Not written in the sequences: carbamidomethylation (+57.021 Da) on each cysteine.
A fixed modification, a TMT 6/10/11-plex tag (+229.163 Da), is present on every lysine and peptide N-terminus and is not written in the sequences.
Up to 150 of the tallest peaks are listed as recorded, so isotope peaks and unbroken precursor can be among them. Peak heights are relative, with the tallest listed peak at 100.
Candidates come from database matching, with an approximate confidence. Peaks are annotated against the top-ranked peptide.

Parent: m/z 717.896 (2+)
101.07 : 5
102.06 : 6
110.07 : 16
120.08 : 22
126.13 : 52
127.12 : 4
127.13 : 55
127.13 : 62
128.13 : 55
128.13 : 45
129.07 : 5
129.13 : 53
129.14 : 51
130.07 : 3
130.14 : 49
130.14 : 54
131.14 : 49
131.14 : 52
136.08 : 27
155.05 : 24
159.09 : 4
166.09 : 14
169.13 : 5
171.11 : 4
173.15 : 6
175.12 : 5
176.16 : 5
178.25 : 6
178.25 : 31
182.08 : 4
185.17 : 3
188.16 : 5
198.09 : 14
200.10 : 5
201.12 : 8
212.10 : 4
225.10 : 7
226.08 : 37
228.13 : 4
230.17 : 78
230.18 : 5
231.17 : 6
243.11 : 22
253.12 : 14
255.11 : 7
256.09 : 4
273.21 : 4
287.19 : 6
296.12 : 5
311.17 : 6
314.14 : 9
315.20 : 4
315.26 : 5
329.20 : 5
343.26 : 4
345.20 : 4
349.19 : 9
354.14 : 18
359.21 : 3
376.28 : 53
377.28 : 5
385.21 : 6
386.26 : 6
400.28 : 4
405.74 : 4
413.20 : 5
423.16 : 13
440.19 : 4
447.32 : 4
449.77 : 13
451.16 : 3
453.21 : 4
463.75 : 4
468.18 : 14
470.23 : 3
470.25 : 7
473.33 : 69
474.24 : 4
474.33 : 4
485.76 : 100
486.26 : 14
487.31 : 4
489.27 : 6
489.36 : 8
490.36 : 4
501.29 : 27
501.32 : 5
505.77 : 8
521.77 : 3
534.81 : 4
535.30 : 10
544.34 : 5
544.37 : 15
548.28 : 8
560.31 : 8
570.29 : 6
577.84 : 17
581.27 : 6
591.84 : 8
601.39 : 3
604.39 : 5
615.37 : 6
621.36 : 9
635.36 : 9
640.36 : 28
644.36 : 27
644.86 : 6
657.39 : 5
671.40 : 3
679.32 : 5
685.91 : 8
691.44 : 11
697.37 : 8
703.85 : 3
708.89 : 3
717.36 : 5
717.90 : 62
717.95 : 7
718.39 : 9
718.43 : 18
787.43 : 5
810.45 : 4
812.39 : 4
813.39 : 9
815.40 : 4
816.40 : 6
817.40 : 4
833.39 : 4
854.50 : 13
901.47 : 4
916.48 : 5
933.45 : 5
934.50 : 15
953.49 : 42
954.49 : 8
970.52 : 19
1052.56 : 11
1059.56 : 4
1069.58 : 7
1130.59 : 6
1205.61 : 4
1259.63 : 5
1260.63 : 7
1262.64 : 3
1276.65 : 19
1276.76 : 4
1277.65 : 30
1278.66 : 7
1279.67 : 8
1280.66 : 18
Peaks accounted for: [(166.09, "y1"), (253.12, "y2"), (934.50, "y8"), (287.19, "b1"), (386.26, "b2"), (501.29, "b3"), (657.39, "b4"), (970.52, "b7"), (485.76, "b7++"), (1069.58, "b8"), (535.30, "b8++"), (591.84, "b9++"), (635.36, "b10++"), (1130.59, "y10-H2O"), (640.36, "b4-NH3"), (953.49, "b7-NH3"), (1052.56, "b8-NH3"), (708.89, "p-H2O++"), (717.90, "p++"), (296.12, "internal PTD-H2O"), (314.14, "internal PTD"), (413.20, "internal PTDV"), (120.08, "immonium F"), (230.17, "tag ion"), (126.13, "tag reporter"), (127.12, "tag reporter"), (127.13, "tag reporter"), (127.13, "tag reporter"), (128.13, "tag reporter"), (128.13, "tag reporter"), (129.13, "tag reporter"), (129.14, "tag reporter"), (130.14, "tag reporter"), (130.14, "tag reporter"), (131.14, "tag reporter"), (131.14, "tag reporter"), (231.17, "tag ion 13C"), (486.26, "b7++ 13C"), (718.39, "p++ 13C"), (954.49, "b7-NH3 13C")]
Interpretation: GVDRPTDVLSF
Estimated confidence: 0.99
PTMs: only the fixed ones
Elemental formula: C61[13C]4H104N15[15N]O20
Monoisotopic mass: 1433.7717 Da
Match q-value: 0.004
Taxon: Desulfitobacterium hafniense
Cleavage: one end was not made by the enzyme
Residues whose order the peaks leave open: P5-D7

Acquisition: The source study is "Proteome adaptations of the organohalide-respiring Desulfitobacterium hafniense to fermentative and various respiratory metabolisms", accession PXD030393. Material from Desulfitobacterium hafniense DCB-2 was analysed. The proteins had been digested by trypsin. Precursors were fragmented using HCD; instrument: Orbitrap Fusion Lumos.